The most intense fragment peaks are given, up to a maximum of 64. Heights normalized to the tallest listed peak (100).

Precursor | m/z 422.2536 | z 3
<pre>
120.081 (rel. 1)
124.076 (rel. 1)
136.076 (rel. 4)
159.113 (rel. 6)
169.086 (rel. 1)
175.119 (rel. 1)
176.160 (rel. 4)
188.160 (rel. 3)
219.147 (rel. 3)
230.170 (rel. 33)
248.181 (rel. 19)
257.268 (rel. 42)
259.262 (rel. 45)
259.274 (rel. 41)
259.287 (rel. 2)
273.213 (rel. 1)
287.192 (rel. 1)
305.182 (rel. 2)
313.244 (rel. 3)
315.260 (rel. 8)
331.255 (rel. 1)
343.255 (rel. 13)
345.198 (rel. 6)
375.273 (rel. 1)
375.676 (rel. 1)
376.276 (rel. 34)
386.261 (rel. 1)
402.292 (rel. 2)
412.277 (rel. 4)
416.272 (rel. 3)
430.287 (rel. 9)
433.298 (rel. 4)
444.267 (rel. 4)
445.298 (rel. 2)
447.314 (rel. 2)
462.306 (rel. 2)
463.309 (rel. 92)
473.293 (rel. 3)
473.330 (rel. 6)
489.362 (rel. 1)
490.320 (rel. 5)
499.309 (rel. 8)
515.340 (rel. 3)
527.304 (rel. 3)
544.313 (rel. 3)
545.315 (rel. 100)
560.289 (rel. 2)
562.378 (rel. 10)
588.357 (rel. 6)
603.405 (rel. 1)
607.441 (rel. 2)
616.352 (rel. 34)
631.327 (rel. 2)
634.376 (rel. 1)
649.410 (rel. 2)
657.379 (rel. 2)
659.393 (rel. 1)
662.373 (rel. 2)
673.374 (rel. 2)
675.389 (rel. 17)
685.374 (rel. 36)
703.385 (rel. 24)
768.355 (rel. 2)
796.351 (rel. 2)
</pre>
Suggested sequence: (tmt)-LSDASVSK(tmt) (secure)
Modified residues: a TMT 6/10/11-plex tag on the N-terminus and a TMT 6/10/11-plex tag on K8; Explained intensity: 63%; Bonds covered: 7 of 7; From protein: Small ribosomal subunit protein uS3 (rpsC, P21465); Species: Bacillus subtilis; Precursor neutral mass: 1263.739 Da
Ion assignments:
230.170  tag ion
315.260  a1
343.255  b1
376.276  y1
402.292  a2
412.277  b2-H2O
430.287  b2
445.298  y2-H2O
463.309  y2
527.304  b3-H2O
545.315  b3
562.378  y3
588.357  a4
616.352  b4
649.410  y4
675.389  a5
685.374  b5-H2O
703.385  b5

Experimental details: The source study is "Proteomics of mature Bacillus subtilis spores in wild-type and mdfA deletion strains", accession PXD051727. The sample was prepared from Bacillus subtilis PY79. Sample details: strain: PY79; material: mature spores; extract: high pH reversed-phase peptide fraction; fraction: 4. Proteolysis was carried out with trypsin. The experiment used Orbitrap Fusion as its mass spectrometer.